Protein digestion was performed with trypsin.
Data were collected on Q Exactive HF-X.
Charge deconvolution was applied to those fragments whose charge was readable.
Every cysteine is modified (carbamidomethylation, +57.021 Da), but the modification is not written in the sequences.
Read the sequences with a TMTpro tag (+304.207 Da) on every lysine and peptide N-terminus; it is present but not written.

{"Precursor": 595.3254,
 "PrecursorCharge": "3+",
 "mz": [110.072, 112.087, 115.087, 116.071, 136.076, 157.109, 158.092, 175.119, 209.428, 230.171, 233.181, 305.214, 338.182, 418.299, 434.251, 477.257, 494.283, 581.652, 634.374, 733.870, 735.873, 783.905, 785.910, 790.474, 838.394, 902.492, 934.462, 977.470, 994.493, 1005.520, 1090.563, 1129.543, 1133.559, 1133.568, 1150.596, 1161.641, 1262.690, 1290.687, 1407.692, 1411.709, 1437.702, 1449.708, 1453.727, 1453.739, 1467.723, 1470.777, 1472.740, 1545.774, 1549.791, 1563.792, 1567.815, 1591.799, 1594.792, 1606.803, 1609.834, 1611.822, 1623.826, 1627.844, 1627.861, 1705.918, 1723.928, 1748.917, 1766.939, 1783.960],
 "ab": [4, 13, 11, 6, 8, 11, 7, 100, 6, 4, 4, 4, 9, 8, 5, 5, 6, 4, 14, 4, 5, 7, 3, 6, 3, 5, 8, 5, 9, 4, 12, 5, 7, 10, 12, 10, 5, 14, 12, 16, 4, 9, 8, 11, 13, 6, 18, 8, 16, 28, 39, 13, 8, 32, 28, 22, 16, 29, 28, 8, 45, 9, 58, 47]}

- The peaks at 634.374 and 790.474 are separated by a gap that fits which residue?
  The peaks are 156.100 apart, matching arginine (R) with residue mass 156.101.

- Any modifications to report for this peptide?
  No modification to report.

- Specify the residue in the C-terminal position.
  R (arginine).

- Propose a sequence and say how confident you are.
  LTDRELEEYRR [99%]

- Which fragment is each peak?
  112.09  imm R-17
136.08  imm Y
157.11  y1-18
158.09  y1-17
175.12  y1
305.21  cleaved tag
418.30  b1
477.26  y3-17
494.28  y3
634.37  b3
790.47  b4
902.49  b5-17
977.47  y7-17
994.49  y7
1133.57  y8-17
1150.60  y8
1161.64  b7
1262.69  a8
1290.69  b8
1453.74  b9
1783.96  p

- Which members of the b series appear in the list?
  b1, b3, b4, b7, b8 and b9.

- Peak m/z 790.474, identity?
  m/z 790.474 is labelled b4, which refers to the first 4 residues (LTDR), charge 1+.

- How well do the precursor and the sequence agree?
  m/z calculated: 595.3256. Resulting error: -0.3 ppm.